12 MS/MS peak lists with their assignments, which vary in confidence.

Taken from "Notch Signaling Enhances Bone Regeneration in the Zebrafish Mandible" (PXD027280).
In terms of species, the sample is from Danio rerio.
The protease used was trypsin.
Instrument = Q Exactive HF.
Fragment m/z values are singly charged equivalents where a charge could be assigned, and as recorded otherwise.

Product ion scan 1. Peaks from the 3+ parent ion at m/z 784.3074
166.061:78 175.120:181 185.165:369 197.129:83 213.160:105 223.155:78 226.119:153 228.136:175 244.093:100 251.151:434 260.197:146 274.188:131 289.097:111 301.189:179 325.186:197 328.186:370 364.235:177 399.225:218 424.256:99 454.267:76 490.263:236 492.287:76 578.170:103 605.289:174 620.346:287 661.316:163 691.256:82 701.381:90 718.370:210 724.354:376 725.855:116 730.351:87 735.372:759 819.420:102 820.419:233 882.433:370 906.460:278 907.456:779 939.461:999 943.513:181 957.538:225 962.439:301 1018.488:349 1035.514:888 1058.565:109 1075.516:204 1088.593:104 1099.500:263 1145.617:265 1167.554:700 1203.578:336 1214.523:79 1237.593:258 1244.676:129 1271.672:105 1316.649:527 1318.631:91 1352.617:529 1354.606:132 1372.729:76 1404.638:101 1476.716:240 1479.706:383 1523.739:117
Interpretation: AGC(cam)EC(cam)LNESDDC(cam)GFDSC(cam)LIK as its M+1 isotope
P(correct): 95%
Modifications: carbamidomethylation on C3, carbamidomethylation on C5, carbamidomethylation on C12 and carbamidomethylation on C17; Backbone bonds with an ion: 10 of 19; Species: Danio rerio
Interpreted peaks: 260.197 = y2, 289.097 = b3, 578.170 = b5, 620.346 = y5, 691.256 = b6, 735.372 = y6, 882.433 = y7, 939.461 = y8, 1099.500 = y9, 1214.523 = y10

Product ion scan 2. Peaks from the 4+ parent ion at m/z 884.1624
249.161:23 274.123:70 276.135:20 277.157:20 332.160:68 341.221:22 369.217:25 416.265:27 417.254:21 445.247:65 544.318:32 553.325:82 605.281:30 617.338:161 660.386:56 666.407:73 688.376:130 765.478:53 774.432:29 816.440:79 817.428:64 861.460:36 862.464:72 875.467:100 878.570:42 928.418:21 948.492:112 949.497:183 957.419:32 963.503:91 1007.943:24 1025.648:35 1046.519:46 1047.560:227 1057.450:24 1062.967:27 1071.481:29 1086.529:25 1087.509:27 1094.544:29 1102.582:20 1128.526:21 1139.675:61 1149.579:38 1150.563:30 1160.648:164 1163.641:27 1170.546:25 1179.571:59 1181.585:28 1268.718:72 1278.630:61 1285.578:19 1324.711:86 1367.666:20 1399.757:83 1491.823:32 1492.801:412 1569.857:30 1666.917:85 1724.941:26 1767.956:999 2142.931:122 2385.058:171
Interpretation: HTDGSSETIELN(deam)HTFNETQIEWFQAGSALNR
P(correct): 65%
Not ruled out: HTDGSSETIELNHTFN(deam)ETQIEWFQAGSALNR 20%
Species: Danio rerio
Interpreted peaks, taking the likeliest candidate: 617.338 = y6, 688.376 = y7, 816.440 = y8, 928.418 = b9, 957.419 = b17^2, 963.503 = y9, 1007.943 = b18^2, 1057.450 = b10, 1062.967 = b19-H2O^2, 1128.526 = b20^2, 1149.579 = y10, 1170.546 = b11, 1278.630 = y11, 1285.578 = b12, 2142.931 = b19, 2385.058 = b21

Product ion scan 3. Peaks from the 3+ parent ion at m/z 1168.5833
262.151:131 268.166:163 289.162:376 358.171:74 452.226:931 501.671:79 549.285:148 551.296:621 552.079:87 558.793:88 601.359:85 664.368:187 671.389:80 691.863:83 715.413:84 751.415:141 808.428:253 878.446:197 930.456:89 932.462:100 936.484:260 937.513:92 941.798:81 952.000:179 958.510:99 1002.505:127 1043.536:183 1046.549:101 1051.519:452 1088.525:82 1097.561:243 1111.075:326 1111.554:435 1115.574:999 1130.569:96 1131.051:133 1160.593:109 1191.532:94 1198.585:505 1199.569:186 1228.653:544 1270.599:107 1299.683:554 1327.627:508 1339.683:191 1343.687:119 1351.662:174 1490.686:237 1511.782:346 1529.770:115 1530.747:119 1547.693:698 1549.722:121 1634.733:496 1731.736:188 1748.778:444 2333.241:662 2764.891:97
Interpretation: K(cam)PPTFTDASIIATELLNSGYEFDQGSIVYNR
P(correct): 50%
Not ruled out: KPPTFTD(cam)ASIIATELLNSGYEFDQGSIVYNR 10%; (cam)-KPPTFTDASIIATELLNSGYEFDQGSIVYNR 10%
Interpreted peaks, taking the likeliest candidate: 289.162 = y2, 452.226 = y3, 549.285 = b10-H2O^2, 551.296 = y4, 664.368 = y5, 691.863 = b13-H2O^2, 751.415 = y6, 808.428 = y7, 936.484 = y8, 1002.505 = b9, 1051.519 = y9, 1097.561 = b10-H2O, 1115.574 = b10, 1198.585 = y10, 1228.653 = b11, 1299.683 = b12, 1327.627 = y11, 1490.686 = y12, 1511.782 = b14-H2O, 1529.770 = b14, 1547.693 = y13, 1634.733 = y14, 1731.736 = y15-NH3, 1748.778 = y15

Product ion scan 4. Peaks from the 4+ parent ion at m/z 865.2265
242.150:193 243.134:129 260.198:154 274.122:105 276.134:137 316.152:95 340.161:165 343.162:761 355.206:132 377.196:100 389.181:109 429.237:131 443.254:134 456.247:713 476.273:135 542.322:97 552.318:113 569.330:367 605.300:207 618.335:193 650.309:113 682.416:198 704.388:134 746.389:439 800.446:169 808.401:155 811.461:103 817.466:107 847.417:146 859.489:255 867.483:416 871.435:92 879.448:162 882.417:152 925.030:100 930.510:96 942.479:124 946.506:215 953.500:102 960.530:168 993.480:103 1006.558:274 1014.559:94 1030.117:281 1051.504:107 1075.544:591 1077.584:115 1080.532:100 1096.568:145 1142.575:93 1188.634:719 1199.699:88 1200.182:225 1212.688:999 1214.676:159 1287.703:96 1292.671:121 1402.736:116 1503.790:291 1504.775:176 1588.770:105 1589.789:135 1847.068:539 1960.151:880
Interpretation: DVQIILESC(cam)PNQVILGTILHPN(deam)GNITELLLK as its M+2 isotope
P(correct): 75%
Not ruled out: DVQIILESC(cam)PNQVILGTILHPNGN(deam)ITELLLK as its M+2 isotope 15%
Species: Danio rerio
Interpreted peaks, taking the likeliest candidate: 260.198 = y2, 340.161 = internal-PNQ, 343.162 = b3, 443.254 = internal-ILES, 456.247 = b4, 552.318 = internal-PNQVI, 569.330 = b5, 682.416 = b6, 811.461 = b7, 1030.117 = y19^2, 1199.699 = y22^2, 1212.688 = y11, 1847.068 = y17, 1960.151 = y18

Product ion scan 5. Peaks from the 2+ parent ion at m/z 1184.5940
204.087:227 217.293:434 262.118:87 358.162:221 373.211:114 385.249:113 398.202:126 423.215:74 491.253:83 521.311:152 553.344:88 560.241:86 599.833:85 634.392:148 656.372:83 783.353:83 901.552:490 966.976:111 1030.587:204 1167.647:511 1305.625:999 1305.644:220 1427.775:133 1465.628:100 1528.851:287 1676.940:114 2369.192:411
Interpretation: IEDMAMFTFLHEPAVLFNLK as its M+2 isotope
P(correct): 90%
Modifications: none; Backbone bonds with an ion: 8 of 19
Interpreted peaks: 358.162 = b3, 521.311 = y4, 560.241 = b5, 634.392 = y5, 901.552 = y8, 1030.587 = y9, 1167.647 = y10, 1465.628 = b12, 1528.851 = y13

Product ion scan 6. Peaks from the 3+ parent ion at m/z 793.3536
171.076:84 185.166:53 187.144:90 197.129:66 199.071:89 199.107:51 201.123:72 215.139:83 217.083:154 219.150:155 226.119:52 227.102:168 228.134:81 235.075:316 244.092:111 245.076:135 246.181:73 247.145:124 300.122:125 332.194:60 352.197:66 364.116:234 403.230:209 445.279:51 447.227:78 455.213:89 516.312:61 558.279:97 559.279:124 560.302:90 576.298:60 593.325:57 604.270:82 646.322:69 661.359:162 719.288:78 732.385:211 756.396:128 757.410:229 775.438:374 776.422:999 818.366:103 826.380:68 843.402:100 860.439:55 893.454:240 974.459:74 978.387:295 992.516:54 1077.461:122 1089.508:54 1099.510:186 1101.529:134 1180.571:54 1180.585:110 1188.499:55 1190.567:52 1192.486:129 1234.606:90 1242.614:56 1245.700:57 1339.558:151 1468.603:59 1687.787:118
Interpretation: DESGIWHDFTTN(deam)NQATDLNAK
P(correct): 50%
Not ruled out: DESGIWHDFTTNN(deam)QATDLNAK 45%
Species: Danio rerio
Interpreted peaks, taking the likeliest candidate: 201.123 = y2-NH3, 217.083 = a2, 245.076 = b2, 332.194 = y3, 445.279 = y4, 560.302 = y5, 646.322 = y12^2, 661.359 = y6, 732.385 = y7, 860.439 = y8, 1089.508 = y10, 1188.499 = b10, 1190.567 = y11

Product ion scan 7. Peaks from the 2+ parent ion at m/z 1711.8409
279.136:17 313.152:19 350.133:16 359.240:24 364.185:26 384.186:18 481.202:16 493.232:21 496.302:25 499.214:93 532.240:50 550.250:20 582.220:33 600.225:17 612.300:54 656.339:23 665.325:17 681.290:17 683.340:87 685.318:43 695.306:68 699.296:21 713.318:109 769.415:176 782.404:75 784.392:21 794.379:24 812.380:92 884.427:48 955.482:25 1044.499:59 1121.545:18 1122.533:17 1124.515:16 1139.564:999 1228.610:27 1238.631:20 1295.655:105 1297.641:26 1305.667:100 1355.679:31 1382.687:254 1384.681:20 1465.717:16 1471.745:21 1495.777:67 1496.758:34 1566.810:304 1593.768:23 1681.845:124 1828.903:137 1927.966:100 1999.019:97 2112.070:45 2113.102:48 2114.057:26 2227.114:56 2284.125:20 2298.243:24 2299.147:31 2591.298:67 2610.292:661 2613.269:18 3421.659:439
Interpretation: SYIEGYVPSQADIAVFDALSGVPSADLC(cam)HALR as its M+1 isotope
P(correct): 99%
Modifications: carbamidomethylation on C28; Backbone bonds with an ion: 24 of 31; Species: Danio rerio
Interpreted peaks: 313.152 = internal-PSQ, 350.133 = internal-EGY, 359.240 = y3, 364.185 = b3, 384.186 = internal-PSQA, 493.232 = b4, 496.302 = y4, 499.214 = internal-PSQAD, 532.240 = b5-H2O, 550.250 = b5, 612.300 = internal-PSQADI, 656.339 = y5, 685.318 = a6, 695.306 = b6-H2O, 713.318 = b6, 769.415 = y6, 784.392 = a7, 794.379 = b7-H2O, 812.380 = b7, 884.427 = y7, 955.482 = y8, 1121.545 = y10-H2O, 1122.533 = y10-NH3, 1124.515 = b10, 1139.564 = y10, 1238.631 = y11, 1295.655 = y12, 1305.667 = y25^2, 1382.687 = y13, 1495.777 = y14, 1566.810 = y15, 1593.768 = b15, 1681.845 = y16, 1828.903 = y17, 1927.966 = y18, 1999.019 = y19, 2112.070 = y20, 2227.114 = y21, 2610.292 = y25, 3421.659 = precursor

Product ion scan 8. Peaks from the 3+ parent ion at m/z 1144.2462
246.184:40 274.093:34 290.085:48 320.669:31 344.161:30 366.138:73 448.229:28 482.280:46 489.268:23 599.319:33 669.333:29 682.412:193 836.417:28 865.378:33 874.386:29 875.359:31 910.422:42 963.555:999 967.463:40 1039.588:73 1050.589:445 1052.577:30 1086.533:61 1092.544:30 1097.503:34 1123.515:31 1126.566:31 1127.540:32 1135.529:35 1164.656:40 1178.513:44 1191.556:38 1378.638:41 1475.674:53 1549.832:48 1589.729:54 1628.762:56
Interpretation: AENEAGVGHPSEPTVIM(ox)TIEDAISPPSPPLEVK as its M+3 isotope
P(correct): 90%
Modifications: oxidation on M17; Backbone bonds with an ion: 8 of 32; Species: Danio rerio
Interpreted peaks: 246.184 = y2, 482.280 = y9^2, 682.412 = y6, 865.378 = b9, 910.422 = b18-NH3^2, 963.555 = y9, 1050.589 = y10, 1097.503 = b21^2, 1178.513 = b12, 1475.674 = b15

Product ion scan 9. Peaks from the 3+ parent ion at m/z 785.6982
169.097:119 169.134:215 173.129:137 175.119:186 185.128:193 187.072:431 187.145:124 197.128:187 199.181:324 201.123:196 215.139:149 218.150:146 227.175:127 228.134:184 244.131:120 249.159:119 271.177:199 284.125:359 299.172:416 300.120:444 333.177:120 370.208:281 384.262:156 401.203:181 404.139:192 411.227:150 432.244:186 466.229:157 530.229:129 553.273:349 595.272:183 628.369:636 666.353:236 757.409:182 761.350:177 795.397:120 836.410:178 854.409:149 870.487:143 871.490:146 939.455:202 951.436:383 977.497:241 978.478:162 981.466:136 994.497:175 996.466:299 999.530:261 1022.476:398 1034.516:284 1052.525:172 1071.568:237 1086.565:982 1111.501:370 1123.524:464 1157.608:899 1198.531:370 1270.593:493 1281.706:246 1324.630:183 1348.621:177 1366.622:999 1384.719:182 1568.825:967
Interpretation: DSVVIC(cam)WGAPASN(deam)GGSEITNYR as its M+1 isotope
P(correct): 90%
Modifications: carbamidomethylation on C6 and deamidation on N13; Backbone bonds with an ion: 10 of 21; Species: Danio rerio
Interpreted peaks: 175.119 = y1, 284.125 = b3-H2O, 401.203 = b4, 404.139 = internal-C(cam)WG, 553.273 = y4, 666.353 = y5, 795.397 = y6, 939.455 = y8, 996.466 = y9, 1111.501 = y10, 1198.531 = y11, 1348.621 = y13-H2O, 1366.622 = y13

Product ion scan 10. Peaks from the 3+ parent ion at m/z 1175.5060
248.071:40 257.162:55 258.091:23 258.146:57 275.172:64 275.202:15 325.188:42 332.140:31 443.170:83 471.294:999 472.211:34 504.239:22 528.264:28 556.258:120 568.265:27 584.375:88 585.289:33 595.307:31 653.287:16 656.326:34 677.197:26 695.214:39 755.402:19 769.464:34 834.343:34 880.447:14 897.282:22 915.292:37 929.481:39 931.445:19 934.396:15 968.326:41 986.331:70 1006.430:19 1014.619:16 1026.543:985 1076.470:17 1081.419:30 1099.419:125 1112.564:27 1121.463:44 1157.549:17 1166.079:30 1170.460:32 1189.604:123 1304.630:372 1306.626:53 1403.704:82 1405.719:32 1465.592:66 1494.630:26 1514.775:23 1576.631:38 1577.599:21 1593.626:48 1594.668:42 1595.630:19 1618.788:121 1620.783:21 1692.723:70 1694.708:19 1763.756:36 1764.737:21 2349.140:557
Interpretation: SC(cam)SC(cam)AEGYALADDGTSC(cam)VSQ(deam)VDYPC(cam)GKIPVQK as its M+1 isotope
P(correct): 90%
Modifications: carbamidomethylation on C2, carbamidomethylation on C4, carbamidomethylation on C17, deamidation on Q20 and carbamidomethylation on C25; Backbone bonds with an ion: 9 of 31; Species: Danio rerio
Interpreted peaks: 248.071 = b2, 257.162 = y2-H2O, 258.146 = y2-NH3, 275.172 = y2, 325.188 = internal-PVQ, 471.294 = y4, 584.375 = y5, 677.197 = b6-H2O, 695.214 = b6, 897.282 = b8-H2O, 915.292 = b8, 931.445 = y16-NH3^2, 968.326 = b9-H2O, 986.331 = b9, 1081.419 = b10-H2O, 1099.419 = b10, 1170.460 = b11, 1514.775 = y13-H2O

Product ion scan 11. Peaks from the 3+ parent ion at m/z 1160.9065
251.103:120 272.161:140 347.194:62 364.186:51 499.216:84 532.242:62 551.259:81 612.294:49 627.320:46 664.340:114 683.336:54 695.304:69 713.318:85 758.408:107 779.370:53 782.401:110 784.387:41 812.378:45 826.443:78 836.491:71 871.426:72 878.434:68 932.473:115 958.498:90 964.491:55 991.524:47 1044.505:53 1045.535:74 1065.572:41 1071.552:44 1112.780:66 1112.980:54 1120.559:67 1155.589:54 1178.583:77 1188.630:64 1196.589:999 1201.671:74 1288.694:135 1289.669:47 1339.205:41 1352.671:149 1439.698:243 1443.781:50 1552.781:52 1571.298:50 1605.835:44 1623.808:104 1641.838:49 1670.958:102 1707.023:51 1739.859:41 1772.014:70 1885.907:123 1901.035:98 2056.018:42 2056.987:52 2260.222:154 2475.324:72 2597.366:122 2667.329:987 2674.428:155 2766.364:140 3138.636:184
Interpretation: SYIEGYVRSQADIAVFDALSGVPSADLC(cam)HALR
P(correct): 35%
Interpreted peaks: 251.103 = b2, 364.186 = b3, 532.242 = b5-H2O, 683.336 = y13-NH3^2, 695.304 = b6-H2O, 713.318 = b6, 784.387 = a7, 812.378 = b7, 964.491 = y18^2

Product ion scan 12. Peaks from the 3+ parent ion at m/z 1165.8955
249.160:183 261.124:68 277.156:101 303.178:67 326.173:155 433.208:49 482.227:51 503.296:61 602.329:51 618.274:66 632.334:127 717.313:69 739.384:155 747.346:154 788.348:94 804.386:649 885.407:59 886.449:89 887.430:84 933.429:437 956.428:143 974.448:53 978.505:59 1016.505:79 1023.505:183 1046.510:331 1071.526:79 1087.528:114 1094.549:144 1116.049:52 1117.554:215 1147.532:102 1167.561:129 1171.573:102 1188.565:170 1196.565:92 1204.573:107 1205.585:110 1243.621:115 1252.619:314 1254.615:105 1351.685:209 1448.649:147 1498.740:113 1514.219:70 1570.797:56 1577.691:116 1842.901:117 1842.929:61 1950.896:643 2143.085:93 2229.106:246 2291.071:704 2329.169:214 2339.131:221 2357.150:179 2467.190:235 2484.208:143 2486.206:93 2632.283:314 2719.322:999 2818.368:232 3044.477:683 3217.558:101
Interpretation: LYSSPEVSFQQSWLN(deam)SAAFVSAAHFHANIER as its M+1 isotope
P(correct): 90%
Modifications: deamidation on N15; Backbone bonds with an ion: 18 of 30; Species: Danio rerio
Interpreted peaks: 249.160 = a2, 277.156 = b2, 326.173 = internal-PEV, 433.208 = b4-H2O, 602.329 = y5, 739.384 = y6, 886.449 = y7, 978.505 = y18^2, 1023.505 = y8, 1071.526 = y19^2, 1094.549 = y9, 1252.619 = y11, 1351.685 = y12, 1498.740 = y13, 1514.219 = y27-NH3^2, 1842.901 = y17, 2229.106 = y20, 2339.131 = y21-H2O, 2357.150 = y21, 2467.190 = y22-H2O, 2632.283 = y23, 2719.322 = y24, 2818.368 = y25, 3044.477 = y27